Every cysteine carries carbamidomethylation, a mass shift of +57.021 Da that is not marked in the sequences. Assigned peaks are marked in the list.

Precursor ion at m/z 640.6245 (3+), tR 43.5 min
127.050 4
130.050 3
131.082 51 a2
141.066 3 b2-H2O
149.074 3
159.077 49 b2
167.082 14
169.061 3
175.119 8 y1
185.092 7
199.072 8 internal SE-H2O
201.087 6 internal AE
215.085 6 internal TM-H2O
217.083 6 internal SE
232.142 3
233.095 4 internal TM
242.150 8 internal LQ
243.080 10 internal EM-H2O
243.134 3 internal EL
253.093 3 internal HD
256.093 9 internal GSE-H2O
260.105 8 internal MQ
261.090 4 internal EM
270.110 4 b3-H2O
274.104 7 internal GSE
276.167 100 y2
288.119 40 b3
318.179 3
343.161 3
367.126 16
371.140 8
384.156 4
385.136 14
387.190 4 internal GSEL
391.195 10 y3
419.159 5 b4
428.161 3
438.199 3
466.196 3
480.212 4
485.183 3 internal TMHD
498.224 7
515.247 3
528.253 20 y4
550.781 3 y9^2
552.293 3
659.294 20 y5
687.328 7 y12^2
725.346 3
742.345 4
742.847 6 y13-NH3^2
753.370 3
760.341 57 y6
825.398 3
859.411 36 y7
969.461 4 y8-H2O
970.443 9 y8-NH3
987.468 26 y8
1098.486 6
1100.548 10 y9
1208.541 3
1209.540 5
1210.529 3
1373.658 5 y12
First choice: SAEMQGSELQVTMHDTR (99%)
Chemical formula: C76H126N24O30S2
Error: +0.2 ppm
Matched intensity: 80%
Bonds covered: 13 of 16
Taxon: Homo sapiens
Neutral mass: 1918.852 Da
Order taken from the database: S1-A2, G6-E8

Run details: The material is from Homo sapiens. Peptides were fragmented with HCD.